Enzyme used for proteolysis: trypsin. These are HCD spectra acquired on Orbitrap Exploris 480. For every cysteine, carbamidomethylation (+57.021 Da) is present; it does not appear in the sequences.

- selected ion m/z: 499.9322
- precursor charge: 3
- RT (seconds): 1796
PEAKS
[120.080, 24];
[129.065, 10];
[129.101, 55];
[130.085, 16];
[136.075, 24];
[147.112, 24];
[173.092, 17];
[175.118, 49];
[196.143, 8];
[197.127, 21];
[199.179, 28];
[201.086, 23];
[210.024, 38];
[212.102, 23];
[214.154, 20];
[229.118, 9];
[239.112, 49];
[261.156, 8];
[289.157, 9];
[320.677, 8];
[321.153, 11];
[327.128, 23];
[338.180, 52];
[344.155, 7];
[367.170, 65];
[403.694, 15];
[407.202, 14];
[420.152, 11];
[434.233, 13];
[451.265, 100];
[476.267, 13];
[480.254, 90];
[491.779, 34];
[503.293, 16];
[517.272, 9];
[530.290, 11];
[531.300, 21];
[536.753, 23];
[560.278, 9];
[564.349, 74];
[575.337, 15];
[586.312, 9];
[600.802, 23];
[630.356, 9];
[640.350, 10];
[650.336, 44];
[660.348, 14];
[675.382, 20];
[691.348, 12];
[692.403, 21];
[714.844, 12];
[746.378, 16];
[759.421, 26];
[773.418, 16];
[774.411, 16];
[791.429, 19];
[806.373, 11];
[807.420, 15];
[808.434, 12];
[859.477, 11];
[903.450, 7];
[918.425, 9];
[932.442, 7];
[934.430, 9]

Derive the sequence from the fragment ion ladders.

The precursor sits at m/z 499.9322 with charge 3+, so the neutral mass is 1496.775 Da.

With water plus a proton (19.018) as the starting point, the y ladder from the C-terminus reads:
y1 175.118: +156.100 = R
y2 338.180: +163.062 = Y
y3 451.265: +113.085 = L/I
y4 564.349: +113.084 = L/I
y5 692.403: +128.054 = Q
Step from the last y ion to MH+: 805.38 = a gap, left open

The b ladder begins at 1.007 (a proton) and is read from the N-terminus:
b2 239.112: +238.105 = a mass that would fit H + T
b3 367.170: +128.058 = Q
b4 480.254: +113.084 = L/I
b6 691.348: +211.094 = a mass that would fit N + P
b7 806.373: +115.025 = D
b8 934.430: +128.057 = Q

Sequence with mass gaps: [238.105 Da]QL[211.094 Da]DQLLYR. L = Leu or Ile.

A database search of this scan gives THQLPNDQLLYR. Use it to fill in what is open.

238.105: TH, 238.107 by calculation
211.094: PN, 211.096 by calculation
The peptide's calculated mass is 1496.774 Da.

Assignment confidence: 99%
Peak assignments: 136.075 immonium Y, 175.118 y1, 212.102 int PN, 239.112 b2, 289.157 b5 2+, 321.153 y2-NH3, 327.128 int PND, 338.180 y2, 367.170 b3, 403.694 b7 2+, 434.233 y3-NH3, 451.265 y3, 480.254 b4, 560.278 b5-NH3, 564.349 y4, 675.382 y5-NH3, 691.348 b6, 692.403 y5, 806.373 b7, 934.430 b8